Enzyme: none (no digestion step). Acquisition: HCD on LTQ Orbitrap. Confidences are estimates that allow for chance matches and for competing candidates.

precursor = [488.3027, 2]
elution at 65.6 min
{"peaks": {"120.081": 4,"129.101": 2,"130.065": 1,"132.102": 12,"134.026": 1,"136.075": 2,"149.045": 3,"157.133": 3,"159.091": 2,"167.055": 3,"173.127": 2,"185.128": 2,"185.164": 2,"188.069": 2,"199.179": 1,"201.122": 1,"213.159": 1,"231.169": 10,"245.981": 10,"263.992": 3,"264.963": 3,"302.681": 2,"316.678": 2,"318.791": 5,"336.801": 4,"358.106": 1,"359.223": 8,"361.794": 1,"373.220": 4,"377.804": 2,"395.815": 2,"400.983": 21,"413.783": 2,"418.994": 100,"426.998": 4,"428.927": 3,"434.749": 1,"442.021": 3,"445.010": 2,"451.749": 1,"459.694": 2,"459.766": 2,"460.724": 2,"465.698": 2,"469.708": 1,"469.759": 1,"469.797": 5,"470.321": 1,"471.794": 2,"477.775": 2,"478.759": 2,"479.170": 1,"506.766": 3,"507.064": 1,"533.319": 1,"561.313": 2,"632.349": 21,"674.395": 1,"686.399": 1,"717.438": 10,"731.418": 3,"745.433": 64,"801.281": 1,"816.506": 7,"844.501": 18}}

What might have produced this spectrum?
ARYGIALVL (0.98)

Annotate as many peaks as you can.
132.102 = y1, 231.169 = y2, 561.313 = b5, 632.349 = b6, 316.678 = b6++, 745.433 = b7, 373.220 = b7++, 844.501 = b8, 213.159 = y2-H2O, 533.319 = a5, 717.438 = a7, 816.506 = a8, 136.075 = imm Y

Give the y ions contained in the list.
y1 and y2.

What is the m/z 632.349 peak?
The ion b6 gives the peak at m/z 632.349; it corresponds to the first 6 residues (ARYGIA), charge 1+.

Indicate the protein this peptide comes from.
Sodium-dependent phosphate transport protein 4 (SLC17A3, O00476), residues 37 to 45.

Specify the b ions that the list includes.
b5, b6, b7 and b8.